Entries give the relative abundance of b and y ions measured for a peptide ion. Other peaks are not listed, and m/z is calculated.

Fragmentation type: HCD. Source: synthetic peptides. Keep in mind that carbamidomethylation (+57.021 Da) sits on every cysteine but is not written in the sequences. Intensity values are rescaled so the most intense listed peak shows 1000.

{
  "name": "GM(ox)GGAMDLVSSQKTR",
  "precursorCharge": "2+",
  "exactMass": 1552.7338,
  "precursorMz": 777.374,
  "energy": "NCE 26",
  "ms2": [[175.119, 123, "y(1)"], [205.064, 133, "b(2)"], [262.086, 34, "b(3)"], [276.167, 139, "y(2)"], [319.107, 64, "b(4)"], [390.144, 240, "b(5)"], [404.262, 108, "y(3)"], [521.185, 104, "b(6)"], [532.320, 86, "y(4)"], [582.806, 63, "y(10)++"], [618.324, 124, "y(11)++"], [619.352, 186, "y(5)"], [636.212, 195, "b(7)"], [646.835, 118, "y(12)++"], [675.346, 848, "y(13)++"], [706.384, 1000, "y(6)"], [748.863, 90, "y(14)++"], [749.296, 120, "b(8)"], [805.453, 617, "y(7)"], [848.364, 156, "b(9)"], [918.537, 606, "y(8)"], [1033.564, 625, "y(9)"], [1150.487, 39, "b(12)"], [1164.604, 463, "y(10)"], [1235.641, 125, "y(11)"], [1278.582, 38, "b(13)"], [1292.663, 85, "y(12)"], [1349.684, 277, "y(13)"], [1379.629, 54, "b(14)"]]
}

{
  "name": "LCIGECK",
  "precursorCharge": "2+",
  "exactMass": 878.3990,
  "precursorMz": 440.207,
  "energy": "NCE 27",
  "ms2": [[147.113, 23, "y(1)"], [274.122, 476, "b(2)"], [303.649, 6, "y(5)++"], [307.143, 236, "y(2)"], [383.665, 118, "y(6)++"], [387.206, 21, "b(3)"], [436.186, 30, "y(3)"], [444.228, 4, "b(4)"], [493.208, 519, "y(4)"], [573.270, 4, "b(5)"], [606.292, 1000, "y(5)"], [766.322, 452, "y(6)"]]
}

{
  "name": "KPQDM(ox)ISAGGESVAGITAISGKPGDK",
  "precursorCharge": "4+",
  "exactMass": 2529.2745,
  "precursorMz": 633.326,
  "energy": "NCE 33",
  "ms2": [[147.113, 204, "y(1)"], [226.155, 181, "b(2)"], [308.642, 221, "b(5)++"], [325.182, 138, "y(10)+++"], [354.214, 84, "b(3)"], [365.184, 41, "b(6)++"], [401.227, 103, "y(8)++"], [408.700, 338, "b(7)++"], [416.214, 1000, "y(4)"], [436.745, 78, "y(9)++"], [444.218, 96, "b(8)++"], [469.241, 293, "b(4)"], [472.729, 125, "b(9)++"], [487.269, 315, "y(10)++"], [501.240, 126, "b(10)++"], [543.811, 65, "y(11)++"], [544.309, 112, "y(5)"], [565.761, 56, "b(11)++"], [572.322, 401, "y(12)++"], [601.330, 292, "y(6)"], [607.841, 761, "y(13)++"], [616.276, 650, "b(5)"], [657.375, 211, "y(14)++"], [688.362, 946, "y(7)"], [694.330, 40, "b(14)++"], [700.891, 373, "y(15)++"], [726.363, 60, "y(23)+++"], [729.360, 371, "b(6)"], [765.412, 109, "y(16)++"], [793.923, 116, "y(17)++"], [801.446, 589, "y(8)"], [816.392, 251, "b(7)"], [822.434, 352, "y(18)++"], [857.952, 193, "y(19)++"], [872.484, 489, "y(9)"], [887.429, 226, "b(8)"], [901.468, 125, "y(20)++"], [944.451, 120, "b(9)"], [973.531, 612, "y(10)"], [1001.472, 109, "b(10)"], [1086.615, 68, "y(11)"], [1130.515, 65, "b(11)"], [1143.637, 282, "y(12)"], [1214.674, 226, "y(13)"], [1387.652, 34, "b(14)"], [1400.774, 29, "y(15)"]]
}

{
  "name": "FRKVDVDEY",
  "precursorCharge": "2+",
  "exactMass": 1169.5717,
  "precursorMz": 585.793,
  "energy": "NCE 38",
  "ms2": [[182.081, 506, "y(1)"], [304.177, 133, "b(2)"], [323.687, 175, "b(5)++"], [373.221, 39, "b(6)++"], [430.735, 123, "b(7)++"], [432.272, 104, "b(3)"], [495.256, 25, "b(8)++"], [531.340, 116, "b(4)"], [646.367, 1000, "b(5)"], [745.436, 162, "b(6)"], [860.462, 625, "b(7)"], [989.505, 156, "b(8)"]]
}

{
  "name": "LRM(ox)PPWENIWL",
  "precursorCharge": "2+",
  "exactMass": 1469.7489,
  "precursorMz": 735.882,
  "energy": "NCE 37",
  "ms2": [[132.102, 118, "y(1)"], [270.192, 121, "b(2)"], [318.181, 396, "y(2)"], [399.210, 119, "b(6)++"], [417.228, 267, "b(3)"], [463.731, 212, "b(7)++"], [520.753, 208, "b(8)++"], [545.308, 126, "y(4)"], [797.413, 358, "b(6)"], [926.455, 397, "b(7)"], [1040.498, 1000, "b(8)"], [1153.582, 400, "b(9)"]]
}

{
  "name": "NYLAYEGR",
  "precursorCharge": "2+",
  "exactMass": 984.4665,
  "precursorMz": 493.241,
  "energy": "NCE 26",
  "ms2": [[175.119, 17, "y(1)"], [232.140, 86, "y(2)"], [262.627, 3, "y(4)++"], [278.114, 451, "b(2)"], [298.145, 3, "y(5)++"], [354.687, 23, "y(6)++"], [361.183, 79, "y(3)"], [391.198, 374, "b(3)"], [436.219, 26, "y(7)++"], [462.235, 40, "b(4)"], [524.246, 328, "y(4)"], [595.283, 923, "y(5)"], [625.298, 4, "b(5)"], [708.367, 1000, "y(6)"], [871.431, 34, "y(7)"]]
}

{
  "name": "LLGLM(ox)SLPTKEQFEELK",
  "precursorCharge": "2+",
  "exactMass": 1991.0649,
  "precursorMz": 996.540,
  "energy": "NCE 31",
  "ms2": [[147.113, 82, "y(1)"], [227.175, 77, "b(2)"], [260.197, 74, "y(2)"], [284.197, 327, "b(3)"], [389.239, 75, "y(3)"], [518.282, 74, "y(4)"], [798.403, 65, "y(13)++"], [883.456, 114, "y(15)++"], [939.998, 72, "y(16)++"], [1248.647, 1000, "y(10)"], [1448.763, 115, "y(12)"]]
}

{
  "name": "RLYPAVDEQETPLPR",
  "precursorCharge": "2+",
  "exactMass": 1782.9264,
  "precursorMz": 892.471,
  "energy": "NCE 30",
  "ms2": [[175.119, 76, "y(1)"], [270.192, 53, "b(2)"], [272.172, 164, "y(2)"], [433.256, 196, "b(3)"], [482.309, 135, "y(4)"], [583.356, 737, "y(5)"], [651.820, 46, "b(11)++"], [676.346, 59, "y(12)++"], [700.414, 80, "b(6)"], [815.441, 1000, "b(7)"], [840.457, 226, "y(7)"], [944.484, 166, "b(8)"], [969.500, 931, "y(8)"], [1084.527, 79, "y(9)"], [1183.595, 53, "y(10)"], [1201.585, 556, "b(10)"], [1254.632, 43, "y(11)"], [1302.632, 171, "b(11)"], [1351.685, 256, "y(12)"], [1512.769, 189, "b(13)"], [1514.749, 65, "y(13)"], [1627.833, 160, "y(14)"]]
}

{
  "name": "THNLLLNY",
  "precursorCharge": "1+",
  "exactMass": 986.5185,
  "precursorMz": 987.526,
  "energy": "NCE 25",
  "ms2": [[239.114, 205, "b(2)"], [296.124, 24, "y(2)"], [353.157, 250, "b(3)"], [409.208, 34, "y(3)"], [466.241, 660, "b(4)"], [522.292, 18, "y(4)"], [579.325, 1000, "b(5)"], [635.376, 25, "y(5)"], [692.409, 875, "b(6)"], [749.419, 73, "y(6)"], [806.452, 418, "b(7)"], [886.478, 38, "y(7)"]]
}

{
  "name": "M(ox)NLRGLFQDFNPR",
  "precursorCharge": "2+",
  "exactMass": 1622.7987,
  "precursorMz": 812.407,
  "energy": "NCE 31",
  "ms2": [[175.119, 192, "y(1)"], [262.086, 77, "b(2)"], [272.172, 245, "y(2)"], [533.283, 1000, "y(4)"], [648.310, 65, "y(5)"], [681.867, 78, "y(11)++"], [738.889, 80, "y(12)++"], [776.369, 92, "y(6)"], [1091.530, 388, "b(9)"], [1093.542, 272, "y(9)"], [1238.599, 106, "b(10)"], [1352.642, 134, "b(11)"]]
}

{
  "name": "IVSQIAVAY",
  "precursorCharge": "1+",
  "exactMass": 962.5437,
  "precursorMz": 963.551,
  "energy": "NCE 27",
  "ms2": [[182.081, 8, "y(1)"], [213.160, 232, "b(2)"], [253.118, 51, "y(2)"], [300.192, 46, "b(3)"], [352.187, 22, "y(3)"], [423.224, 20, "y(4)"], [428.250, 771, "b(4)"], [536.308, 52, "y(5)"], [541.334, 528, "b(5)"], [612.372, 1000, "b(6)"], [664.366, 17, "y(6)"], [711.440, 441, "b(7)"], [751.398, 10, "y(7)"], [782.477, 167, "b(8)"]]
}

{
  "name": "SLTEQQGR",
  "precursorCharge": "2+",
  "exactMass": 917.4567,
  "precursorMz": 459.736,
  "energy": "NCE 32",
  "ms2": [[175.119, 194, "y(1)"], [201.123, 310, "b(2)"], [232.140, 39, "y(2)"], [360.199, 107, "y(3)"], [488.258, 282, "y(4)"], [617.300, 292, "y(5)"], [718.348, 1000, "y(6)"]]
}

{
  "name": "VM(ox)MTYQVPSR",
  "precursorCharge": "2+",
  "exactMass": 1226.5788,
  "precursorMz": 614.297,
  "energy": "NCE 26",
  "ms2": [[175.119, 20, "y(1)"], [247.111, 405, "b(2)"], [262.151, 14, "y(2)"], [359.204, 449, "y(3)"], [378.152, 88, "b(3)"], [458.272, 127, "y(4)"], [479.199, 64, "b(4)"], [491.245, 7, "y(8)++"], [564.762, 144, "y(9)++"], [586.331, 174, "y(5)"], [642.263, 19, "b(5)"], [749.394, 291, "y(6)"], [770.321, 55, "b(6)"], [850.442, 371, "y(7)"], [869.390, 65, "b(7)"], [981.482, 1000, "y(8)"], [1128.518, 23, "y(9)"]]
}